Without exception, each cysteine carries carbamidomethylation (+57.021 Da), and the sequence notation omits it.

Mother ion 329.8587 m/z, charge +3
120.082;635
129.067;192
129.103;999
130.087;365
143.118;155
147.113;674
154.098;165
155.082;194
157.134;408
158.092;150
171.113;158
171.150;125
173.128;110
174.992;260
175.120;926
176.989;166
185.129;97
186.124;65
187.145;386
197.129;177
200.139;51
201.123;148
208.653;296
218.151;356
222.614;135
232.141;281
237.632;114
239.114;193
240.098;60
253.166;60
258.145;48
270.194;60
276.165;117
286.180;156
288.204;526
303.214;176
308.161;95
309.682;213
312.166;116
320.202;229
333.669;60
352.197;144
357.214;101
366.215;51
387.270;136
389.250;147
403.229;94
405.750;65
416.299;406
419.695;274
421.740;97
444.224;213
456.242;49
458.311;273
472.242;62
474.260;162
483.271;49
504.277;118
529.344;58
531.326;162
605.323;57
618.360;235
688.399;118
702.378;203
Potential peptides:
* QQISDIRK [99%]
Formula: C41H74N14O14
Monoisotopic mass: 986.5509 Da
Precursor error: +3.4 ppm
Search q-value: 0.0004
Annotated peaks: y_1-H2O = 129.103 | y_1-NH3 = 130.087 | y_1 = 147.113 | y_3-NH3^2 = 200.139 | y_3^2 = 208.653 | b_2-H2O = 239.114 | b_2-NH3 = 240.098 | y_2 = 303.214 | y_5^2 = 309.682 | b_3-H2O = 352.197 | y_3 = 416.299 | y_7-NH3^2 = 421.740 | y_4 = 531.326 | y_5 = 618.360

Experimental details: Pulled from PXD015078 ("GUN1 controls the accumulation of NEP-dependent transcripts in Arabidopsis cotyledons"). Sample: Arabidopsis thaliana. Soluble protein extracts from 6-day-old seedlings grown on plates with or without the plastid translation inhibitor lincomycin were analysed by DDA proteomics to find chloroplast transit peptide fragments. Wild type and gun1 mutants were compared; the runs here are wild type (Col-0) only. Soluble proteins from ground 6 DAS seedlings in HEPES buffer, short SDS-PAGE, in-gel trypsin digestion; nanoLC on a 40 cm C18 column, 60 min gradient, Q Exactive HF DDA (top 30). Sample details: strain: Col-0; genotype: wild type; material: seedlings (cotyledons); treatment: none (no lincomycin); time: 6 days after sowing; extract: soluble protein fraction. The digest was prepared with trypsin.